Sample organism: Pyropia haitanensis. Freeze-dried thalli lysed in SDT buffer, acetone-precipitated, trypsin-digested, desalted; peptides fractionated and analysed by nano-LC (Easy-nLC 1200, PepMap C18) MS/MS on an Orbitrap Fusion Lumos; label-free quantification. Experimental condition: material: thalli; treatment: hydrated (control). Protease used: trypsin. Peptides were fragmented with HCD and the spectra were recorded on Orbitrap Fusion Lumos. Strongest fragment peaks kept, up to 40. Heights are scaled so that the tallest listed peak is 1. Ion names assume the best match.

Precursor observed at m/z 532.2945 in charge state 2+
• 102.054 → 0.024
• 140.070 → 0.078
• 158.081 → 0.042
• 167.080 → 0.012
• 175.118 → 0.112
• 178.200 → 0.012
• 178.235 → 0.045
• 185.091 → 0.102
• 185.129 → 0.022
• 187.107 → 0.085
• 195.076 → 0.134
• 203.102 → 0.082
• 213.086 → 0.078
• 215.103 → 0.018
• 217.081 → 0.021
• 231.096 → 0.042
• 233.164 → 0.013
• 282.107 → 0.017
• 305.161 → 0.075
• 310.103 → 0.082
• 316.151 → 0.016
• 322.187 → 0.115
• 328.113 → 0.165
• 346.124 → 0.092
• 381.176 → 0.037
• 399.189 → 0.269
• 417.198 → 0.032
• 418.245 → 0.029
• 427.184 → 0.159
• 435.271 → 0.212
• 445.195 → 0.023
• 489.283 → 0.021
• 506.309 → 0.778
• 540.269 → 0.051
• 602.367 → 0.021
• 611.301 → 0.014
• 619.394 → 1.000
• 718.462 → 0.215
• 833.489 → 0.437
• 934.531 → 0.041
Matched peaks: 102.054 a1; 175.118 y1; 185.129 internal-LA; 187.107 internal-DV-CO; 203.102 a2; 213.086 b2-H2O; 215.103 internal-DV; 217.081 internal-TD; 231.096 b2; 305.161 y2-NH3; 316.151 internal-TDV; 322.187 y2; 328.113 b3-H2O; 346.124 b3; 417.198 a4; 418.245 y3-NH3; 427.184 b4-H2O; 435.271 y3; 445.195 b4; 489.283 y4-NH3; 506.309 y4; 540.269 b5-H2O; 602.367 y5-NH3; 611.301 b6-H2O; 619.394 y5; 718.462 y6; 833.489 y7; 934.531 y8
Match: ETDVLALFR
Est. probability: 99%
Mods: none | Elemental formula: C48H78N12O15 | Calculated monoisotopic mass: 1062.5710 Da | Error: +3.3 ppm | Backbone bonds with an ion: 8 of 8 | Neutral mass: 1062.574 Da